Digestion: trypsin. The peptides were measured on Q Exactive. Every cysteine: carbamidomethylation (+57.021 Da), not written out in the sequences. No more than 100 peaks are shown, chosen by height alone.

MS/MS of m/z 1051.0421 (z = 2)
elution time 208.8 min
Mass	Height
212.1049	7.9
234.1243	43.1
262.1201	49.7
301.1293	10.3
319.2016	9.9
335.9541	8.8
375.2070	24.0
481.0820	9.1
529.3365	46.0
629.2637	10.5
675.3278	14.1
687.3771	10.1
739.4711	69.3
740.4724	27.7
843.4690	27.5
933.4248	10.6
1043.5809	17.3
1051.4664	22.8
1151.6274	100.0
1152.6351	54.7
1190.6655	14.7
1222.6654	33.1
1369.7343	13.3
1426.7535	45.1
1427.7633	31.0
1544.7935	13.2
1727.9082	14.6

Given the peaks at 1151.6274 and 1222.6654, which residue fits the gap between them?
That is a gap of 71.0380, so it matches alanine (A) (residue mass 71.0371).

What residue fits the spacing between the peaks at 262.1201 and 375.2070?
The interval measures 113.0869 and matches leucine or isoleucine (L/I), residue mass 113.0841.

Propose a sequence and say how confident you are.
NFINWGFAPAEDPLPLTAK
Posterior probability: 99%

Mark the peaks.
234.1243: a2
262.1201: b2
301.1293: internal NW
319.2016: y3
375.2070: b3
529.3365: y5
675.3278: b5
739.4711: y7
740.4724: y7 iso1
933.4248: b8-17
1151.6274: y11
1152.6351: y11 iso1
1222.6654: y12
1369.7343: y13
1426.7535: y14
1427.7633: y14 iso1

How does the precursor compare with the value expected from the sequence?
theoretical_mz=1051.0413; error=+0.8 ppm.

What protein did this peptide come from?
Aminotransferase (THAPSDRAFT_bd1806, B8LE80, Thalassiosira pseudonana), residues 377 to 395.

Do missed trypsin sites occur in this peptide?
The peptide contains none.